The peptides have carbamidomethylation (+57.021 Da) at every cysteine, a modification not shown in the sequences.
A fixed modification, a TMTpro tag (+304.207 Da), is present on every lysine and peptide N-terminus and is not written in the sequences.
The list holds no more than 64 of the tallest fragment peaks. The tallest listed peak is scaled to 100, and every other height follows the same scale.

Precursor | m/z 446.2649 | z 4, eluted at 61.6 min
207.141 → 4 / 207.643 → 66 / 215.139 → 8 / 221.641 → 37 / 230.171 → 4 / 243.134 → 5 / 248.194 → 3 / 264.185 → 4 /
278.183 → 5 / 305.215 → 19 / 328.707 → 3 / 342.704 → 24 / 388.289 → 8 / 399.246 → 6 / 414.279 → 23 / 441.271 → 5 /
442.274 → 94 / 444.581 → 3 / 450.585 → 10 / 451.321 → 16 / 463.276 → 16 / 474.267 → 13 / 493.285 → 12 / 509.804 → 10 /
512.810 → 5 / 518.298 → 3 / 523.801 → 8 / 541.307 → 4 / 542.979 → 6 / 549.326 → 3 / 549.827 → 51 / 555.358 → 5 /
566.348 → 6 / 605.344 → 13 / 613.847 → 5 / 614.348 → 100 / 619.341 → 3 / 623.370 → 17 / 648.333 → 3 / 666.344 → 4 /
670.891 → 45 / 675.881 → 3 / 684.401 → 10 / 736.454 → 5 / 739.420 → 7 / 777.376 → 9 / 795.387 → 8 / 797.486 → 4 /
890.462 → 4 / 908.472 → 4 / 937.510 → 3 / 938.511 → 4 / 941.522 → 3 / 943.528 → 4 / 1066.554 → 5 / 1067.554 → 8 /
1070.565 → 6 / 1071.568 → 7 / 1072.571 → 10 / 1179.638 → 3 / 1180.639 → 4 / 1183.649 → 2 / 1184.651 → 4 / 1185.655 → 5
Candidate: not identified
Measured neutral mass: 1781.030 Da

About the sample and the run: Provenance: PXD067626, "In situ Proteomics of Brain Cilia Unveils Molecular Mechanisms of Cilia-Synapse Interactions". The sample is from Mus musculus. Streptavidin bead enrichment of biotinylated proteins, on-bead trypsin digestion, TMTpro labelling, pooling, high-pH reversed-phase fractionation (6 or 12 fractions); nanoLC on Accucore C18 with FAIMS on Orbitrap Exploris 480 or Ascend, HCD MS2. The sample: extract: streptavidin-enriched biotinylated proteins; fraction: fraction 6. Proteins were digested with trypsin. Fragmentation was carried out by HCD.